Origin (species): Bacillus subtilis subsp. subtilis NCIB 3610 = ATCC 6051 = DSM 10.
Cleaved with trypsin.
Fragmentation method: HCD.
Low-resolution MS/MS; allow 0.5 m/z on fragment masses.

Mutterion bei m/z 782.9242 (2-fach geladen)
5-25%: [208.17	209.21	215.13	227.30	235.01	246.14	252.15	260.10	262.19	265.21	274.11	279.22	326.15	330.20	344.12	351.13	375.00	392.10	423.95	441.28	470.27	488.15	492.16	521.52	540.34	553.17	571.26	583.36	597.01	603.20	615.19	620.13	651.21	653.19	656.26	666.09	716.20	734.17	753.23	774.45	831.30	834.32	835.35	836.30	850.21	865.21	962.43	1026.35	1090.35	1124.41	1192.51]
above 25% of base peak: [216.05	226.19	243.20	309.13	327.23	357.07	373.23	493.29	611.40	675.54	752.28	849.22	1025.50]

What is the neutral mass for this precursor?
In daltons, 1563.834, from (m/z − 1.00728) × 2.

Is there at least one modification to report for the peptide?
Yep: carbamidomethylation on C6.

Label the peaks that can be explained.
260.10 is y2, 373.23 is y3, 488.15 is y4, 651.21 is y5, 752.28 is y6, 1025.50 is y8, 1124.41 is y9, 611.40 is y10²⁺, 675.54 is y11²⁺, 216.05 is b2, 344.12 is b3, 441.28 is b4, 540.34 is b5, 1192.51 is b10, 470.27 is y4-H2O, 326.15 is b3-H2O, 327.23 is b3-NH3, 753.23 is y6 13C, 1026.35 is y8 13C

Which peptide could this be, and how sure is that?
TNKPVC(cam)LTYDLIK
Conf.: 0.99

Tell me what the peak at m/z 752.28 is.
The peak at m/z 752.28 is the ion y6, which here means the last 6 residues (TYDLIK), charge 1+.

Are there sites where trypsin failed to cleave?
No site was missed.